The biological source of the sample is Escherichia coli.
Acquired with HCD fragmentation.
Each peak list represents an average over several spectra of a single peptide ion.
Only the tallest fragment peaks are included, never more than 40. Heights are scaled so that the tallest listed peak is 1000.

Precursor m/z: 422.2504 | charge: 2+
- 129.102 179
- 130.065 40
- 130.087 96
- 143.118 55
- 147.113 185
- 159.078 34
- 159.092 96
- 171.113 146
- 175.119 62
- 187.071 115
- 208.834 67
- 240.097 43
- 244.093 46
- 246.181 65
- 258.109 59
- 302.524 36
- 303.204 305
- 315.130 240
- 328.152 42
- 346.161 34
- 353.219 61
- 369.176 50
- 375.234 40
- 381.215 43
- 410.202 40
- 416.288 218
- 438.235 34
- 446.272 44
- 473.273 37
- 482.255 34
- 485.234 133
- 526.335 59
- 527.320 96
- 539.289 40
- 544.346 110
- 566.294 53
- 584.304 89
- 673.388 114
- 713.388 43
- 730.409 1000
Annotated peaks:
147.113,y1
246.181,y2
303.204,y3
416.288,y4
544.346,y5
673.388,y6
730.409,y7
171.113,b2
129.102,y1-H2O
130.087,y1-NH3
527.320,y5-NH3
713.388,y7-NH3
410.202,b4-H2O
143.118,a2
159.078,int. GE-CO
187.071,int. GE
240.097,int. EQ-H2O
258.109,int. EQ
315.130,int. GEQ
Putative peptide: IGEQLGVK - very high
Molecular formula: C37H66N10O12
Theoretical neutral mass: 842.4862 Da
Intensity explained: 73%
Cleavages seen: 7 of 7
Species: Escherichia coli
Residues the ladder does not order: none